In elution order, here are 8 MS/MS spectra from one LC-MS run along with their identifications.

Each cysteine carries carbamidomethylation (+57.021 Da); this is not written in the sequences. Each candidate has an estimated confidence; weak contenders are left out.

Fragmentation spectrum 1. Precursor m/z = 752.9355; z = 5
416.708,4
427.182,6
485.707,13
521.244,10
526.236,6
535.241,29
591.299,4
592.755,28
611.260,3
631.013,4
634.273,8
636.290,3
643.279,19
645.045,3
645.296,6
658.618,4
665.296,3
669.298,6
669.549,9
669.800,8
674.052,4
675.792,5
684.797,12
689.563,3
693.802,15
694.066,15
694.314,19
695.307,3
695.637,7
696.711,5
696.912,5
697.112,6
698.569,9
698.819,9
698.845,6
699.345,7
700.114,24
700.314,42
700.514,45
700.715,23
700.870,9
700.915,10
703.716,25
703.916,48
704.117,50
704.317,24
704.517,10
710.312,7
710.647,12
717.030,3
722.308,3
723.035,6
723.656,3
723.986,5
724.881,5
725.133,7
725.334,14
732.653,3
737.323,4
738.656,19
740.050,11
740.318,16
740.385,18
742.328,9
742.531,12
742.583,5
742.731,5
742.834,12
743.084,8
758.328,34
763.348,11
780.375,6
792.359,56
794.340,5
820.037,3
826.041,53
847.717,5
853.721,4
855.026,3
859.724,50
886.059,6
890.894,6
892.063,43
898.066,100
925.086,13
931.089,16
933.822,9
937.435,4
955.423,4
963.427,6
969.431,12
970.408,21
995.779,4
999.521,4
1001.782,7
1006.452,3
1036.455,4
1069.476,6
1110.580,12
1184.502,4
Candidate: MPHSASFPDVDTTSNYHAQDYGSALSLQDHESPR (very likely, 90%)
Error: -2.2 ppm
Protein's organism: Mus musculus
Precursor neutral mass: 3759.641 Da
Assignments: 591.299 -> y10++ | 698.845 -> y13++ +GSA | 780.375 -> y14++ +Y | 937.435 -> y17++ +AQD | 725.334 -> y19+++ +YH | 763.348 -> y20+++ +N | 792.359 -> y21+++ +S | 826.041 -> y22+++ +T | 859.724 -> y23+++ +T | 898.066 -> y24+++ +D | 931.089 -> y25+++ +V | 969.431 -> y26+++ +D | 1001.782 -> y27+++ +P | 611.260 -> b6 | 758.328 -> b7 +F | 970.408 -> b9 +PD | 485.707 -> b9++ | 1069.476 -> b10 +V | 535.241 -> b10++ | 1184.502 -> b11 +D | 592.755 -> b11++ | 643.279 -> b12++ +T | 693.802 -> b13++ +T | 737.323 -> b14++ +S | 794.340 -> b15++ +N | 526.236 -> b10-H2O++ | 634.273 -> b12-H2O++ | 684.797 -> b13-H2O++ | 427.182 -> internal-PDVD | 699.345 -> y13++ M+1

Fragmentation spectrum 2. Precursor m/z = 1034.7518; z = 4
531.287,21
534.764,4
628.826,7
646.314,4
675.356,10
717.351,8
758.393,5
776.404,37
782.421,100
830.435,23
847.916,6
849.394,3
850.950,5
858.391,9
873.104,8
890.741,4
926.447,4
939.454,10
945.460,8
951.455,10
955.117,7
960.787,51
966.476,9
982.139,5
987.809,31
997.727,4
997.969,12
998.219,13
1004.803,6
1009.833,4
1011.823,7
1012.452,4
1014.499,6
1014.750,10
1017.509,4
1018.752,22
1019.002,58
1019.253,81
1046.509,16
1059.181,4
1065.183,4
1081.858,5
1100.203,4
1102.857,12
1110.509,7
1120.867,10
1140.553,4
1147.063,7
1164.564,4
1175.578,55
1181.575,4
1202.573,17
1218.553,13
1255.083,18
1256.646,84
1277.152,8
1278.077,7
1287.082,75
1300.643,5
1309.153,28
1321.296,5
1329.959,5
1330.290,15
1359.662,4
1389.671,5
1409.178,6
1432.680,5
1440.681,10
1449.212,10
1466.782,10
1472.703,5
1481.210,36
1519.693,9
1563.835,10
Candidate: RLNYQTPGSSAPSCPNISSM(ox)RDHPPIPITDLADNIER (near certain, 99%)
Error: -1.7 ppm
Protein's organism: Mus musculus
Precursor neutral mass: 4134.978 Da
Assignments: 531.287 -> y4 | 646.314 -> y5 +D | 717.351 -> y6 +A | 830.435 -> y7 +L | 945.460 -> y8 +D | 1046.509 -> y9 +T | 1256.646 -> y11 +PI | 628.826 -> y11++ | 1466.782 -> y13 +PI | 1563.835 -> y14 +P | 782.421 -> y14++ | 850.950 -> y15++ +H | 1147.063 -> y20++ | 1309.153 -> y23++ +PNI | 873.104 -> y23+++ | 926.447 -> y24+++ +C | 1432.680 -> y25++ +S | 1481.210 -> y26++ +P | 987.809 -> y26+++ | 1120.867 -> y31+++ | 675.356 -> b5 | 776.404 -> b6 +T | 1017.509 -> b9 +PGS | 1175.578 -> b11 +SA | 1359.662 -> b13 +PS | 1519.693 -> b14 +C | 1218.553 -> b22++ | 1287.082 -> b23++ +H | 858.391 -> b23+++ | 890.741 -> b24+++ +P | 1440.681 -> b26++ +PI | 960.787 -> b26+++ | 1102.857 -> b30+++ | 1140.553 -> b31+++ +L | 1202.573 -> b33+++ +AD | 1321.296 -> b36+++ +NIE | 1277.152 -> y23-CH4SO++ | 1300.643 -> y23-NH3++ | 1449.212 -> y26-CH4SO++ | 1472.703 -> y26-NH3++ | 758.393 -> b6-H2O | 1278.077 -> b23-H2O++ | 1018.752 -> precursor-CH4SO++++ | 1019.002 -> precursor-CH4SO++++ M+1 | 1019.253 -> precursor-CH4SO++++ M+2

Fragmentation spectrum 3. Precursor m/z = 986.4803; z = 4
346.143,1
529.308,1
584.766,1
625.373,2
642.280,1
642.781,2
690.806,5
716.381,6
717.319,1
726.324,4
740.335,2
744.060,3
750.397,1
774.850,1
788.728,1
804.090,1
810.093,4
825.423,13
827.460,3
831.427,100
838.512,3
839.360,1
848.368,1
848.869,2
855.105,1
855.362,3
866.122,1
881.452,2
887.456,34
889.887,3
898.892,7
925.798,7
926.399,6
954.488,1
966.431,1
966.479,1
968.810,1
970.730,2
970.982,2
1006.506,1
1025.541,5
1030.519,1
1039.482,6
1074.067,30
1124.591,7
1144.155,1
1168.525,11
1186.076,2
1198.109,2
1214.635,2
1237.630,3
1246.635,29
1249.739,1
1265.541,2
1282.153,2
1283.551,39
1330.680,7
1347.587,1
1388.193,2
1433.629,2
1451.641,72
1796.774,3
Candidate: RAFSYDDALEDPAPM(ox)TPPPSDM(ox)GSIPWKPVIPERK (very likely, 90%)
Error: -1.2 ppm
Precursor neutral mass: 3941.892 Da
Assignments: 529.308 -> y4 | 838.512 -> y7 +PVI | 1249.739 -> y10 +PWK | 625.373 -> y10++ | 827.460 -> y14++ | 1025.541 -> y18++ | 1074.067 -> y19++ +P | 716.381 -> y19+++ | 1124.591 -> y20++ +T | 1198.109 -> y21++ +M(ox) | 1246.635 -> y22++ +P | 831.427 -> y22+++ | 1282.153 -> y23++ +A | 855.105 -> y23+++ | 1330.680 -> y24++ +P | 887.456 -> y24+++ | 1388.193 -> y25++ +D | 925.798 -> y25+++ | 968.810 -> y26+++ +E | 1006.506 -> y27+++ +L | 740.335 -> b6 | 855.362 -> b7 +D | 926.399 -> b8 +A | 1039.482 -> b9 +L | 1168.525 -> b10 +E | 584.766 -> b10++ | 1283.551 -> b11 +D | 642.280 -> b11++ | 690.806 -> b12++ +P | 1451.641 -> b13 +A | 726.324 -> b13++ | 774.850 -> b14++ +P | 848.368 -> b15++ +M(ox) | 1796.774 -> b16 +T | 898.892 -> b16++ | 1347.587 -> b25++ | 1214.635 -> y22-CH4SO++ | 1237.630 -> y22-H2O++ | 1265.541 -> b11-H2O | 1433.629 -> b13-H2O | 717.319 -> b13-H2O++ | 839.360 -> b15-H2O++ | 889.887 -> b16-H2O++ | 346.143 -> internal-PM(ox)T | 642.781 -> b11++ M+1 | 848.869 -> b15++ M+1

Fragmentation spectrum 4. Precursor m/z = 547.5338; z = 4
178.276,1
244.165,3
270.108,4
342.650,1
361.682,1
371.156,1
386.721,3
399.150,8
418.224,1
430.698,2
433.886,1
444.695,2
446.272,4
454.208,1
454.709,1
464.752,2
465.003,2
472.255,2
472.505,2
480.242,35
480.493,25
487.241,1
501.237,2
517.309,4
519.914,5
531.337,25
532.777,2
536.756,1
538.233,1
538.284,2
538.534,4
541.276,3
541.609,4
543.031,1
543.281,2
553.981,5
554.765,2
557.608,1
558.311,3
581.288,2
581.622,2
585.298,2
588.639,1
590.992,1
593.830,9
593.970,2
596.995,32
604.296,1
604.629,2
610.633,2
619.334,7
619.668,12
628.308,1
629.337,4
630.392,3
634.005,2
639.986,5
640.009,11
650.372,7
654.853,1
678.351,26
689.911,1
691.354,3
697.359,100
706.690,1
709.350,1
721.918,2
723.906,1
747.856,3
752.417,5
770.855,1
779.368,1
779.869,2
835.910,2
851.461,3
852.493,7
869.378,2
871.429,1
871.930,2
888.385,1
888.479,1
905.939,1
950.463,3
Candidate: PGDEERGFLAAREELASALR (near certain, 99%)
Error: -0.9 ppm
Protein's organism: Mus musculus
Precursor neutral mass: 2186.106 Da
Assignments: 446.272 -> y4 | 517.309 -> y5 +A | 630.392 -> y6 +L | 888.479 -> y8 +EE | 558.311 -> y10++ +AR | 593.830 -> y11++ +A | 650.372 -> y12++ +L | 723.906 -> y13++ +F | 752.417 -> y14++ +G | 553.981 -> y15+++ +R | 596.995 -> y16+++ +E | 640.009 -> y17+++ +E | 678.351 -> y18+++ +D | 697.359 -> y19+++ +G | 270.108 -> b3 +PGD | 399.150 -> b4 +E | 342.650 -> b6++ +ER | 888.385 -> b8 +GF | 444.695 -> b8++ | 501.237 -> b9++ +L | 536.756 -> b10++ +A | 433.886 -> b12+++ +AR | 779.368 -> b14++ +EE | 519.914 -> b14+++ | 835.910 -> b15++ +L | 557.608 -> b15+++ | 871.429 -> b16++ +A | 581.288 -> b16+++ | 950.463 -> b18++ +SA | 770.855 -> b14-NH3++ | 905.939 -> b17-H2O++ | 371.156 -> a4 | 543.031 -> precursor-H2O++++ | 543.281 -> precursor-NH3++++ | 581.622 -> b16+++ M+1 | 779.869 -> b14++ M+1 | 871.930 -> b16++ M+1

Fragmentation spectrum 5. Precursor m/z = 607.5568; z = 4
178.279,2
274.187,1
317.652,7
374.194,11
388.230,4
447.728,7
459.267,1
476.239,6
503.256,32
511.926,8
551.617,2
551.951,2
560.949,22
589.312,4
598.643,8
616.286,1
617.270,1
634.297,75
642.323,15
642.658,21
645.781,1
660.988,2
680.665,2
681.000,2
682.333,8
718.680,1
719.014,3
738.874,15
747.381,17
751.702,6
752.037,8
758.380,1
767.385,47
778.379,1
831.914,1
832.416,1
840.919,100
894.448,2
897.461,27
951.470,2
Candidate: RSPPELGERPDEIGFIMDNVR (very likely, 90%)
Error: -1.3 ppm
Protein's organism: Mus musculus
Precursor neutral mass: 2426.198 Da
Assignments: 274.187 -> y2 +VR | 388.230 -> y3 +N | 503.256 -> y4 +D | 634.297 -> y5 +M | 317.652 -> y5++ | 747.381 -> y6 +I | 374.194 -> y6++ | 894.448 -> y7 +F | 447.728 -> y7++ | 951.470 -> y8 +G | 476.239 -> y8++ | 682.333 -> b12++ | 738.874 -> b13++ +I | 767.385 -> b14++ +G | 511.926 -> b14+++ | 840.919 -> b15++ +F | 560.949 -> b15+++ | 897.461 -> b16++ +I | 598.643 -> b16+++ | 642.323 -> b17+++ +M | 680.665 -> b18+++ +D | 718.680 -> b19+++ +N | 751.702 -> b20+++ +V | 616.286 -> y5-H2O | 617.270 -> y5-NH3 | 758.380 -> b14-H2O++ | 831.914 -> b15-H2O++ | 642.658 -> b17+++ M+1 | 681.000 -> b18+++ M+1 | 719.014 -> b19+++ M+1 | 752.037 -> b20+++ M+1 | 832.416 -> b15-H2O++ M+1

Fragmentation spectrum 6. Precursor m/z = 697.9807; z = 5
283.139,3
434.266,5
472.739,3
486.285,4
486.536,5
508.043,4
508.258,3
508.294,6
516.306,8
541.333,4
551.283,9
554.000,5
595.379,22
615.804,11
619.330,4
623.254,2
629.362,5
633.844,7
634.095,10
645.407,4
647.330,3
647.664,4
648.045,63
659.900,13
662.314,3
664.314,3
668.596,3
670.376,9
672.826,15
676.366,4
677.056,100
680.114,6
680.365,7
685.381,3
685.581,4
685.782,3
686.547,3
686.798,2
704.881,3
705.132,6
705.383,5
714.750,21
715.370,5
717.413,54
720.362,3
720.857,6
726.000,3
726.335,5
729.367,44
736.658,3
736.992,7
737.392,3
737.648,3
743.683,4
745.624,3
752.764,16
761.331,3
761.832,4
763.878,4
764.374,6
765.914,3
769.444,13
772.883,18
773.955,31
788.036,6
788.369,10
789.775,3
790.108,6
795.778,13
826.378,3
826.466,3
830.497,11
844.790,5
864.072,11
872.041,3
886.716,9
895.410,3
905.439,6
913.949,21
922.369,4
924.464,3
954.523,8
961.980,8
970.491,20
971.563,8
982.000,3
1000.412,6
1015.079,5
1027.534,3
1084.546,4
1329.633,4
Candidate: KIGELEVGQM(ox)ENISPGQIIDEPIRPVNIPRK (near certain, 99%)
Error: -1.2 ppm
Protein's organism: Mus musculus
Precursor neutral mass: 3484.867 Da
Assignments: 595.379 -> y10++ | 659.900 -> y11++ +E | 717.413 -> y12++ +D | 773.955 -> y13++ +I | 516.306 -> y13+++ | 830.497 -> y14++ +I | 554.000 -> y14+++ | 971.563 -> y17++ +PGQ | 648.045 -> y17+++ | 1015.079 -> y18++ +S | 677.056 -> y18+++ | 714.750 -> y19+++ +I | 752.764 -> y20+++ +N | 795.778 -> y21+++ +E | 844.790 -> y22+++ +M(ox) | 541.333 -> b5 | 670.376 -> b6 +E | 769.444 -> b7 +V | 826.466 -> b8 +G | 954.523 -> b9 +Q | 551.283 -> b10++ +M(ox) | 615.804 -> b11++ +E | 672.826 -> b12++ +N | 729.367 -> b13++ +I | 772.883 -> b14++ +S | 913.949 -> b17++ +PGQ | 970.491 -> b18++ +I | 1084.546 -> b20++ +ID | 664.314 -> b12-NH3++ | 720.362 -> b13-H2O++ | 720.857 -> b13-NH3++ | 763.878 -> b14-H2O++ | 764.374 -> b14-NH3++ | 905.439 -> b17-NH3++ | 961.980 -> b18-NH3++ | 283.139 -> internal-PGQ

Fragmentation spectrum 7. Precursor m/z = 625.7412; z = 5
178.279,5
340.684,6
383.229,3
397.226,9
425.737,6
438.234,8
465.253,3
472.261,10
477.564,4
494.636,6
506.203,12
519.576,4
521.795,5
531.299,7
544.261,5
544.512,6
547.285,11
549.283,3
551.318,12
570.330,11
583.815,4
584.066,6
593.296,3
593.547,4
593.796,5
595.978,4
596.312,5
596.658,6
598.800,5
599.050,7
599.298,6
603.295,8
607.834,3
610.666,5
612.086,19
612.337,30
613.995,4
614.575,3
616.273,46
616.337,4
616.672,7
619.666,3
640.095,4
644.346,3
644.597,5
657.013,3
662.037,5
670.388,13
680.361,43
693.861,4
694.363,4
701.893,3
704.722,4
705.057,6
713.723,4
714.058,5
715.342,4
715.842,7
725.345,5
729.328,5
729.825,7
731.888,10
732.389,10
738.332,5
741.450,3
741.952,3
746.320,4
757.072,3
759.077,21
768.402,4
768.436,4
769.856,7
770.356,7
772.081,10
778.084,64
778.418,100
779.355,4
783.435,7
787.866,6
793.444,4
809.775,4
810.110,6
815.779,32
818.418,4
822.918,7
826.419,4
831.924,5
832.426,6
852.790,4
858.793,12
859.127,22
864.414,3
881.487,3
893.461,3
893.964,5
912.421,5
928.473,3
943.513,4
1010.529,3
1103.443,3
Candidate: KPDPLEIGYQAHLPPESLSQLVSRQPPK (very likely, 90%)
Error: -0.7 ppm
Protein's organism: Mus musculus
Precursor neutral mass: 3123.670 Da
Assignments: 570.330 -> y10++ | 670.388 -> y12++ +SL | 783.435 -> y14++ +PE | 662.037 -> y18+++ | 704.722 -> y19+++ +Q | 759.077 -> y20+++ +Y | 778.084 -> y21+++ +G | 815.779 -> y22+++ +I | 858.793 -> y23+++ +E | 438.234 -> b4 | 551.318 -> b5 +L | 680.361 -> b6 +E | 340.684 -> b6++ | 793.444 -> b7 +I | 397.226 -> b7++ | 425.737 -> b8++ +G | 731.888 -> b13++ | 893.461 -> b16++ +PPE | 595.978 -> b16+++ | 772.081 -> b21+++ | 596.312 -> b16+++ M+1 | 705.057 -> y19+++ M+1 | 732.389 -> b13++ M+1 | 778.418 -> y21+++ M+1 | 859.127 -> y23+++ M+1 | 893.964 -> b16++ M+1

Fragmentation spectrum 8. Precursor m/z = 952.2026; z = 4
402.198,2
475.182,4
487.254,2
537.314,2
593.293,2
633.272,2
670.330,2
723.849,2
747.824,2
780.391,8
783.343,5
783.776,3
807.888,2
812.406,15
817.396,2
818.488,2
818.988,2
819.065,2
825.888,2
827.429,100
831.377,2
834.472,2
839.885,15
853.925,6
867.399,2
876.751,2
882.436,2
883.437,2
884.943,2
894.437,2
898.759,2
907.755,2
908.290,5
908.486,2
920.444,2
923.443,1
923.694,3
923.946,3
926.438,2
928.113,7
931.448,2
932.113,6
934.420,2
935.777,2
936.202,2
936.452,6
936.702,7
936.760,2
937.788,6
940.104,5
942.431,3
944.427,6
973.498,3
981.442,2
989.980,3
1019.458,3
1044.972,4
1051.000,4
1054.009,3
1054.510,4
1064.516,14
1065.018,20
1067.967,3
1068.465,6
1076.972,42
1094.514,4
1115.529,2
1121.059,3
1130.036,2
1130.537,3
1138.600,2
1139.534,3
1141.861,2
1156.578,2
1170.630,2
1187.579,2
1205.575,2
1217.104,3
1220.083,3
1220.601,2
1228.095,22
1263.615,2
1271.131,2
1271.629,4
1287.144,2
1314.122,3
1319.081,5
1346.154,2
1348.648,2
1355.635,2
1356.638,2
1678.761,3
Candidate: DGRDYFINHM(ox)TQAIPFDDPRFDSCQIIPPAPR (very likely, 90%)
Error: +0.9 ppm
Protein's organism: Mus musculus
Precursor neutral mass: 3804.781 Da
Assignments: 537.314 -> y5 | 1138.600 -> y10 | 827.429 -> y14++ | 884.943 -> y15++ +D | 1064.516 -> y18++ +PFD | 1121.059 -> y19++ +I | 1156.578 -> y20++ +A | 1220.601 -> y21++ +Q | 1271.131 -> y22++ +T | 923.443 -> y31++++ | 867.399 -> b7 | 981.442 -> b8 +N | 633.272 -> b10++ +HM(ox) | 747.824 -> b12++ +TQ | 783.343 -> b13++ +A | 1678.761 -> b14 +I | 839.885 -> b14++ | 1019.458 -> b17++ +PFD | 1076.972 -> b18++ +D | 831.377 -> b14-NH3++ | 1067.967 -> b18-H2O++ | 1068.465 -> b18-NH3++ | 936.202 -> precursor-CH4SO++++ | 475.182 -> internal-PFDD | 923.694 -> y31++++ M+1 | 923.946 -> y31++++ M+2 | 936.452 -> precursor-CH4SO++++ M+1 | 936.702 -> precursor-CH4SO++++ M+2 | 1065.018 -> y18++ M+1 | 1271.629 -> y22++ M+1

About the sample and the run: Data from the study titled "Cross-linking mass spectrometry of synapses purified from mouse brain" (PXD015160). This sample is of Mus musculus origin. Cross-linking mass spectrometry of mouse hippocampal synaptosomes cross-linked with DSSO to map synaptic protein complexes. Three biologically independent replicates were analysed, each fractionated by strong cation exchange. Conditions of this sample: material: hippocampal synaptosomes; treatment: DSSO cross-linking. The peptides result from digestion with trypsin. MS instrument: LTQ Orbitrap | fragmentation: CID.